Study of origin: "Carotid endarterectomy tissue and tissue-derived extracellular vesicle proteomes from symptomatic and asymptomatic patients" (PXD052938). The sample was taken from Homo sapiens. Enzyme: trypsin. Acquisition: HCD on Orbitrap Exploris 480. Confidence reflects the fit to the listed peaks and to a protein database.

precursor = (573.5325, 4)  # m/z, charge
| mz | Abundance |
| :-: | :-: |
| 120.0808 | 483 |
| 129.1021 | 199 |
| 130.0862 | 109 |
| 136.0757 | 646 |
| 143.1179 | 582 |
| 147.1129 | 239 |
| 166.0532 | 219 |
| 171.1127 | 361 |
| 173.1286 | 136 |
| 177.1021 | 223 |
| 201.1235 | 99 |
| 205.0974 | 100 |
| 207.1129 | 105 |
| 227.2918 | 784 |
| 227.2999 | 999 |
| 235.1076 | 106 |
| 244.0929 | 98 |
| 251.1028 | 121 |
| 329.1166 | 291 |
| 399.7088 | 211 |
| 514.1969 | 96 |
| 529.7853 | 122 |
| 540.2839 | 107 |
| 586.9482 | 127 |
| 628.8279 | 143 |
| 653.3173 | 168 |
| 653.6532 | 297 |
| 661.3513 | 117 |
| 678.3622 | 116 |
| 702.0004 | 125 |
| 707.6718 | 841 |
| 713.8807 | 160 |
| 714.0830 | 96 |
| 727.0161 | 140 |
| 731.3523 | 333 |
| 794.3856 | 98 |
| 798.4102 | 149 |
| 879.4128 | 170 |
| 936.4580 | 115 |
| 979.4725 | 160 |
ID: VAYSLNGHEFDFIHDVNK(+58.01)K (35%)
Neutral mass: 2290.101 Da
Assigned peaks: 707.67 [y17(3+)], 136.08 [Y immonium], 143.12 [a2], 120.08 [F immonium], 171.11 [b2], 731.35 [y18(3+)], 653.65 [y16(3+) 13C], 147.11 [y1], 399.71 [y6(2+)], 129.10 [y1-18], 879.41 [y14(2+)], 653.32 [y16(3+)], 979.47 [y16(2+)], 798.41 [y6], 173.13 [int. SL-28], 529.79 [y8(2+)], 251.10 [int. YS], 661.35 [y5], 130.09 [y1-17], 235.11 [int. AY], 207.11 [int. AY-28], 201.12 [int. SL]